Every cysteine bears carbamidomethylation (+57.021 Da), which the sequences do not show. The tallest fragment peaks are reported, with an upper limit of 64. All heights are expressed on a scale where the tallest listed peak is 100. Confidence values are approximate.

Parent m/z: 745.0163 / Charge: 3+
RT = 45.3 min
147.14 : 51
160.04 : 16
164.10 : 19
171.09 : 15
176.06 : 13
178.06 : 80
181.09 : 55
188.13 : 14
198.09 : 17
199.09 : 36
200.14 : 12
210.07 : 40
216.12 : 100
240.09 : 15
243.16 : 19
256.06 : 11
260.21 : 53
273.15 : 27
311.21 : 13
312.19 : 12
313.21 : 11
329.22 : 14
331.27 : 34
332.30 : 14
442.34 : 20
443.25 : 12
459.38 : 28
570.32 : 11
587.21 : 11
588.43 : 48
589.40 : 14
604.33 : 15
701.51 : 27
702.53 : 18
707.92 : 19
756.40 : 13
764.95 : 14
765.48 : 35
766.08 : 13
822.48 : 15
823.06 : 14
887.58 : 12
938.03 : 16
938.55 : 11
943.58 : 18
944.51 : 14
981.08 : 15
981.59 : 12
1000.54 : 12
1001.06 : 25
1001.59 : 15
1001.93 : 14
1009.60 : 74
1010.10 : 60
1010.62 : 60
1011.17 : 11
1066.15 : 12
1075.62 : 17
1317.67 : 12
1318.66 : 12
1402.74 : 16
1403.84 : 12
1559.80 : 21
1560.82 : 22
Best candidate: SQGSTEDDRQGENQIEQALK
Confidence: 99%
Modified residues: none
Chemical formula: C88H145N29O39
Error: +0.7 ppm
Intensity explained: 44%
Bonds covered: 11 of 19
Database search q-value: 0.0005
Specificity: one end was not made by the enzyme
Stretches of unproven order: S1-Q2, S4-E6, D8-E12, N13-Q14
Labelled peaks:
147.14 : 51 y1
160.04 : 16 ?
164.10 : 19 ?
171.09 : 15 ?
176.06 : 13 ?
178.06 : 80 ?
181.09 : 55 ?
188.13 : 14 a2
198.09 : 17 b2-H2O
199.09 : 36 b2-NH3
200.14 : 12 ?
210.07 : 40 ?
216.12 : 100 b2
240.09 : 15 ?
243.16 : 19 y2-NH3
256.06 : 11 b3-NH3
260.21 : 53 y2
273.15 : 27 b3
311.21 : 13 ?
312.19 : 12 ?
313.21 : 11 ?
329.22 : 14 ?
331.27 : 34 y3
332.30 : 14 ?
442.34 : 20 y4-NH3
443.25 : 12 ?
459.38 : 28 y4
570.32 : 11 y5-H2O
587.21 : 11 ?
588.43 : 48 y5
589.40 : 14 y5 isotope
604.33 : 15 ?
701.51 : 27 y6
702.53 : 18 ?
707.92 : 19 ?
756.40 : 13 ?
764.95 : 14 y13^2
765.48 : 35 ?
766.08 : 13 ?
822.48 : 15 y14^2
823.06 : 14 ?
887.58 : 12 ?
938.03 : 16 ?
938.55 : 11 ?
943.58 : 18 y8
944.51 : 14 y8 isotope
981.08 : 15 y17^2
981.59 : 12 ?
1000.54 : 12 y18-H2O^2
1001.06 : 25 ?
1001.59 : 15 ?
1001.93 : 14 ?
1009.60 : 74 y18^2
1010.10 : 60 ?
1010.62 : 60 ?
1011.17 : 11 ?
1066.15 : 12 ?
1075.62 : 17 ?
1317.67 : 12 ?
1318.66 : 12 ?
1402.74 : 16 ?
1403.84 : 12 ?
1559.80 : 21 ?
1560.82 : 22 ?

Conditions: The enzyme used for digestion was trypsin. Spectra were acquired by HCD fragmentation. Fragment m/z values are accurate only to about 0.5.